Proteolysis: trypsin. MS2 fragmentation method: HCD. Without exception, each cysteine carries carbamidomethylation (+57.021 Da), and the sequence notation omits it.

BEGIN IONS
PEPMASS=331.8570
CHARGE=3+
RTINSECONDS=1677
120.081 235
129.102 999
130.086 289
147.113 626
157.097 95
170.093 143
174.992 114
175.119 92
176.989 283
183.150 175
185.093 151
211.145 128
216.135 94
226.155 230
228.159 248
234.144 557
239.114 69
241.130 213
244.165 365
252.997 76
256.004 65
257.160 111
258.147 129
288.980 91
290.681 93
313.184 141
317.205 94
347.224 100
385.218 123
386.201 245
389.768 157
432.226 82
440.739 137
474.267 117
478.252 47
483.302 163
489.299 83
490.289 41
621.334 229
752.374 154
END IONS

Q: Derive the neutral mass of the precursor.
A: (m/z − 1.00728) × 3 = 992.549 Da.

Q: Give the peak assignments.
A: 147.113: y1; 474.267: y4; 621.334: y5; 752.374: y6; 440.739: y7^2; 129.102: y1-18; 130.086: y1-17; 257.160: y2-18; 258.147: y2-17; 385.218: y3-18; 386.201: y3-17; 432.226: y7-17^2; 478.252: internal KMFA; 120.081: F immonium

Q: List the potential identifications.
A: IKMFAQQK, 99%

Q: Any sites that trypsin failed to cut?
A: missed=1; after K2.

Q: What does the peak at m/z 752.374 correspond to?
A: Identity of m/z 752.374: y6 - the last 6 residues (MFAQQK), charge 1+.